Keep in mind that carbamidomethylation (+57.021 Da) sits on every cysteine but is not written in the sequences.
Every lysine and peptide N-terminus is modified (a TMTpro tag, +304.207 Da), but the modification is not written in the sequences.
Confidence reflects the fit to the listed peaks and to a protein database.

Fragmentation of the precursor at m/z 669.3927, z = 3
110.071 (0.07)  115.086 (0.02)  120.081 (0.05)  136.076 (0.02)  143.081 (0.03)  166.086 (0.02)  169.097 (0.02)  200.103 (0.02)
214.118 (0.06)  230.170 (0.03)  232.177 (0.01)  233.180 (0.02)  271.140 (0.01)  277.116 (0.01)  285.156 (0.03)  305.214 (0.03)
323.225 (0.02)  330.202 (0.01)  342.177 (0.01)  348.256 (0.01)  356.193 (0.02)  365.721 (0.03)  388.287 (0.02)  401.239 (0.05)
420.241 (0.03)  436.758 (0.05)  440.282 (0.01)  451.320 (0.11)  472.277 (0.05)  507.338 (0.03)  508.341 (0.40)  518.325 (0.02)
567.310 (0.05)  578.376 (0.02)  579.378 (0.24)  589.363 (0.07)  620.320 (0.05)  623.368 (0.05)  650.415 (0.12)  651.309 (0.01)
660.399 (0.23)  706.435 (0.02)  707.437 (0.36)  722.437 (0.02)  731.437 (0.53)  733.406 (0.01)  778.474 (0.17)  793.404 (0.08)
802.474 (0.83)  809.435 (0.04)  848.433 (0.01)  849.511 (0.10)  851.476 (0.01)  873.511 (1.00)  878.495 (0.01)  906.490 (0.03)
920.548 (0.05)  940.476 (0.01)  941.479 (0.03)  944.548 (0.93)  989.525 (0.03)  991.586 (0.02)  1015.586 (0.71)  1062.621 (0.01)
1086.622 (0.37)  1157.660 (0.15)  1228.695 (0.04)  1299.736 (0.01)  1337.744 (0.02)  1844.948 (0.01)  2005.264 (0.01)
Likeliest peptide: AAAAAAAAAAAAAAGAAGK
P(correct): 99%
Chemical formula: C74[13C]14H150N22[15N]4O26
Theoretical neutral mass: 2005.1566 Da
Mass error: -0.1 ppm
Backbone bonds with an ion: 16 of 18
Protein: Solute carrier family 12 member 2 (Slc12a2, E9PTX9)
Position in protein: 89-107
Precursor neutral mass: 2005.156 Da
Stretches of unproven order: A1-A3
Peak identities:
873.511 b8
944.548 b9
802.474 b7
1015.586 b10
731.437 b6
508.341 y2
1086.622 b11
707.437 y5
579.378 y3
660.399 b5
778.474 y6
1157.660 b12
650.415 y4
451.320 y1
849.511 y7
589.363 b4
214.118 internal AAA
920.548 y8
1228.695 b13
143.081 internal AA
305.214 cleaved tag
285.156 internal AAAA
991.586 y9
115.086 internal AA-CO
518.325 b3
200.103 internal AAG
271.140 internal AAAG
1299.736 b14
348.256 a1
1062.621 y10

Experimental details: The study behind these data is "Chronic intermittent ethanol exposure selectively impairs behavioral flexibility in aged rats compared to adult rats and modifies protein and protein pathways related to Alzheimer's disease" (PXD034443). The sample was sourced from Rattus norvegicus. Experimental condition: material: hippocampus; time: aged (70 weeks old at start); tmt mix: ethanol gavage and water gavage rats; fraction: 20. Proteins were subjected to digestion with trypsin. Run on Q Exactive HF.